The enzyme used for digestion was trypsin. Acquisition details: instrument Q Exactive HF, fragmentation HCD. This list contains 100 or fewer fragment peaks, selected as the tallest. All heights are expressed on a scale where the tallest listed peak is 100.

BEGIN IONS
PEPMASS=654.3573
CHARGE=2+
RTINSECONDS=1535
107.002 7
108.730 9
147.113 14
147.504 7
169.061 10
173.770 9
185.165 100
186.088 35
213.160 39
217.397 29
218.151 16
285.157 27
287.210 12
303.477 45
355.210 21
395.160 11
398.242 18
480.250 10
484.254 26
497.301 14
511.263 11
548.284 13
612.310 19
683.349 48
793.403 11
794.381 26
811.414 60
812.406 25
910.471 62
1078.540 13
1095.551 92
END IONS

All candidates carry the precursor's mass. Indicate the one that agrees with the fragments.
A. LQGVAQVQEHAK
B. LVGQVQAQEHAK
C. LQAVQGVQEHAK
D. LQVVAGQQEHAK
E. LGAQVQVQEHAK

Answer: B
b and y ions with a match: 7 for A, 13 for B, 5 for C, 5 for D and 5 for E.

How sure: 0.99
Peaks accounted for:
a2: 185.165
y10: 1095.551
y8: 910.471
y7: 811.414
y6: 683.349
b2: 213.160
GQ internal: 186.088
VGQ internal: 285.157
y4: 484.254
y7-NH3: 794.381
y3: 355.210
y5: 612.310
b4: 398.242
y2: 218.151
b5: 497.301
y1: 147.113
y10-NH3: 1078.540
y10 2+: 548.284
y7-H2O: 793.403
y9-NH3 2+: 511.263